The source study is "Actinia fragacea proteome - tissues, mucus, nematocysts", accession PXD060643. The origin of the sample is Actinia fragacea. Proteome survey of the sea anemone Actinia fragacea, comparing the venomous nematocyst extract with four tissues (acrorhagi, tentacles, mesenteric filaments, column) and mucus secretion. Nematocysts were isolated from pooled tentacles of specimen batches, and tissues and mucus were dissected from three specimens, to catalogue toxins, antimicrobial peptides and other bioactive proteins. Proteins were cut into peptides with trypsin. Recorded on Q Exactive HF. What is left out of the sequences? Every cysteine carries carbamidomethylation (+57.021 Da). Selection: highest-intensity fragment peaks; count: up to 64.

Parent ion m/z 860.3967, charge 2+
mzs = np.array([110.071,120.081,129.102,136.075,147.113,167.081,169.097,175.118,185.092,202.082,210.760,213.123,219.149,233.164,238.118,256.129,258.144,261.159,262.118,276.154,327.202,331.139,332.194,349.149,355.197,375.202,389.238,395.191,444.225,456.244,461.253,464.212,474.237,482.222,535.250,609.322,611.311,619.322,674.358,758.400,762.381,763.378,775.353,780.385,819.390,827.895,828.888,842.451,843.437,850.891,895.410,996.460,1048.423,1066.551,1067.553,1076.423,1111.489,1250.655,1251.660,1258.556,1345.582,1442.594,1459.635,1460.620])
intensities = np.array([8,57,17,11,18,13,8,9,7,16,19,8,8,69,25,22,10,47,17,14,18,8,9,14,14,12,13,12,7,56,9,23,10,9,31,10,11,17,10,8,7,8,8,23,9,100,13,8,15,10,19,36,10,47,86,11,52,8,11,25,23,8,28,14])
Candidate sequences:
1) IFNSFDTDGNGYIEK: 99%
Mods: none
Theoretical neutral mass: 1718.7788 Da
Mass error: +0.0 ppm
Explained intensity: 37%
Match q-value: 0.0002
Order not fixed by the main ion series: I1-F2, F5-D6, G9-N10, G11-Y12
Fragment assignments: 147.113 y1 +K, 276.154 y2 +E, 389.238 y3 +I, 609.322 y5 +GY, 780.385 y7 +GN, 895.410 y8 +D, 996.460 y9 +T, 1258.556 y11 +FD, 1345.582 y12 +S, 1459.635 y13 +N, 261.159 b2 +IF, 375.202 b3 +N, 129.102 y1-H2O, 258.144 y2-H2O, 762.381 y7-H2O, 1442.594 y13-NH3, 444.225 b4-H2O, 233.164 a2, 331.139 int. FNS-H2O, 349.149 int. FNS, 120.081 immonium F, 136.075 immonium Y